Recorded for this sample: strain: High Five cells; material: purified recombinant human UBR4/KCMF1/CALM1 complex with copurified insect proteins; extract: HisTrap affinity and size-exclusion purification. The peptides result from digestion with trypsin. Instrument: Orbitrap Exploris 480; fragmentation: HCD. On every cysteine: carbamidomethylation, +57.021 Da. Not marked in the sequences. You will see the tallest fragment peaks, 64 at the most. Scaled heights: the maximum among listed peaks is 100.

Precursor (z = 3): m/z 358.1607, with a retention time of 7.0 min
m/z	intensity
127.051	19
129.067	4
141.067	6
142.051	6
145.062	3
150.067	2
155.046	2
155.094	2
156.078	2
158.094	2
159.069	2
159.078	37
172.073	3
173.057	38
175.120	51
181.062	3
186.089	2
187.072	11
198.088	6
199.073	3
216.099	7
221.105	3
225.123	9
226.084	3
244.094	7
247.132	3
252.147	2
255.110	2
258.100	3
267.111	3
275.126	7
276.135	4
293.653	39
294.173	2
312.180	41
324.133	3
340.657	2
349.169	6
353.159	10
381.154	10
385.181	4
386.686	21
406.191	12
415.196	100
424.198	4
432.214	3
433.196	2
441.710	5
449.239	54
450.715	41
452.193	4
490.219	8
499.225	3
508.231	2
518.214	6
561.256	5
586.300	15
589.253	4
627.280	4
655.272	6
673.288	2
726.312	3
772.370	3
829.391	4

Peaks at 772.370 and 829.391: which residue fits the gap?
Delta = 57.021; match: glycine (G) (residue mass 57.021).

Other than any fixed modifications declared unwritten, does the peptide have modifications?
Yes. Modification entry: deamidation on N2.

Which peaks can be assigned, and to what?
175.120 y1, 312.180 y2, 449.239 y3, 225.123 y3²⁺, 586.300 y4, 293.653 y4²⁺, 772.370 y6, 386.686 y6²⁺, 829.391 y7, 415.196 y7²⁺, 450.715 y8²⁺, 508.231 y9²⁺, 173.057 b2, 244.094 b3, 381.154 b8²⁺, 158.094 y1-NH3, 432.214 y3-NH3, 349.169 y5-H2O²⁺, 406.191 y7-H2O²⁺, 441.710 y8-H2O²⁺, 499.225 y9-H2O²⁺, 155.046 b2-H2O, 226.084 b3-H2O, 145.062 a2, 216.099 a3, 129.067 int(AG), 159.078 int(N[+0.9840]A-CO), 186.089 int(AGG), 187.072 int(N[+0.9840]A), 247.132 int(HH-CO), 267.111 int(EH), 275.126 int(HH), 324.133 int(GEH)

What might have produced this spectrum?
GN[+0.9840]AGGEHHHR
Confidence: very strong

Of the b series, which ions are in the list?
b2, b3 and b8.

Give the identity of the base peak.
The annotation at m/z 415.196 is y7²⁺, which stands for the last 7 residues (GGEHHHR), charge 2+.

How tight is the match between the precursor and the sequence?
Expected m/z 358.1604; deviation +0.8 ppm.

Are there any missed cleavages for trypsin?
It has none.